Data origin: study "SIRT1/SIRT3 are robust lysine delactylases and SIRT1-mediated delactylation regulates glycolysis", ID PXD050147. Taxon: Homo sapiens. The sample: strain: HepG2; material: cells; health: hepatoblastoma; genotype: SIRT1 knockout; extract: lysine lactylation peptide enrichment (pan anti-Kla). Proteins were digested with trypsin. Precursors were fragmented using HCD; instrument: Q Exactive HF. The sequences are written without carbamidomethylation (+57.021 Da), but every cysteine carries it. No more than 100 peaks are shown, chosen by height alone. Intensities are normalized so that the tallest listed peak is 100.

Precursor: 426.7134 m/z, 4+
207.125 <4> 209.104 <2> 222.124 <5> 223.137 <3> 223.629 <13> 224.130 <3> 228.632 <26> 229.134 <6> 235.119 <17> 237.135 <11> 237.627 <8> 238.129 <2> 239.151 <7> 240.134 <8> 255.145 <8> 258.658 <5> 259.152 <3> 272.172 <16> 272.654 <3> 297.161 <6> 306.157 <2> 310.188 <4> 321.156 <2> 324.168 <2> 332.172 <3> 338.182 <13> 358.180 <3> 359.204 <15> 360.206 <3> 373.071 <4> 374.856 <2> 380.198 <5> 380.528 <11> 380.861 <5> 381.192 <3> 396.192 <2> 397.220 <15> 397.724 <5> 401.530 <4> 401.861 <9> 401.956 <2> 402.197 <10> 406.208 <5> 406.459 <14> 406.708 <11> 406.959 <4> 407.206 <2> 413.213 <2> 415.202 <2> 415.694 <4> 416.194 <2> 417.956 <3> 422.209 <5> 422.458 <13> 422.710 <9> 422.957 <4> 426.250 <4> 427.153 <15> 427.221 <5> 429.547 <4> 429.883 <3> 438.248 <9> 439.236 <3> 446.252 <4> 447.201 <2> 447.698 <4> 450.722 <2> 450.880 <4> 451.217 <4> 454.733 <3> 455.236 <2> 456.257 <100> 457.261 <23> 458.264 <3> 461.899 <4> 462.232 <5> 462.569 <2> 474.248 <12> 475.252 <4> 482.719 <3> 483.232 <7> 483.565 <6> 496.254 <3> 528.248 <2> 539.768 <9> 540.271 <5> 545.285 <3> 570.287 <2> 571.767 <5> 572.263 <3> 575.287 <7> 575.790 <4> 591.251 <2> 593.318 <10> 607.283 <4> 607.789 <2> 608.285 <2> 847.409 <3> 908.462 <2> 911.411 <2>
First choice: QKPHASM(+15.99)DK(+72.02)HPSPR, probability 90%
Modifications: oxidation on M7 and lactylation on K9 | Theoretical neutral mass: 1702.8209 Da | Explained intensity: 69% | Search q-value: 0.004 | Protein: Death-associated protein 1 (DAP, P51397) | Species: Homo sapiens | Peptide ends: one end was not made by the enzyme
Fragment annotation: 207.125 is internal PH-CO; 209.104 is internal HA; 228.632 is y4^2; 229.134 is y4^2+i; 235.119 is internal PH; 237.135 is b4-H2O^2; 237.627 is b4-NH3^2; 238.129 is b4-NH3^2+i; 239.151 is b2-H2O; 240.134 is b2-NH3; 255.145 is y2-NH3; 272.172 is y2; 272.654 is b5-H2O^2; 297.161 is y5^2; 306.157 is internal PHA; 310.188 is internal K(+72.02)H-CO; 338.182 is internal K(+72.02)H; 359.204 is y3; 360.206 is y3+i; 397.220 is y6^2; 397.724 is y6^2+i; 422.209 is precursor-H2O^4; 422.458 is precursor-NH3^4; 422.710 is precursor-NH3^4+i; 422.957 is precursor-NH3^4+2i; 438.248 is y4-H2O; 439.236 is y4-NH3; 447.201 is b8-H2O^2; 447.698 is b8-NH3^2; 450.880 is y11^3; 451.217 is y11^3+i; 454.733 is y7^2; 455.236 is y7^2+i; 456.257 is y4; 457.261 is y4+i; 458.264 is y4+2i; 474.248 is b4-NH3; 475.252 is b4-NH3+i; 483.232 is y12^3; 483.565 is y12^3+i; 496.254 is y8-CH4SO^2; 528.248 is y8^2; 539.768 is y9-CH4SO^2; 540.271 is y9-CH4SO^2+i; 545.285 is b5-NH3; 571.767 is y9^2; 575.287 is y10-CH4SO^2; 575.790 is y10-CH4SO^2+i; 593.318 is y5; 607.283 is y10^2; 607.789 is y10^2+i; 608.285 is y10^2+2i; 847.409 is b8-CH4SO; 908.462 is y7; 911.411 is b8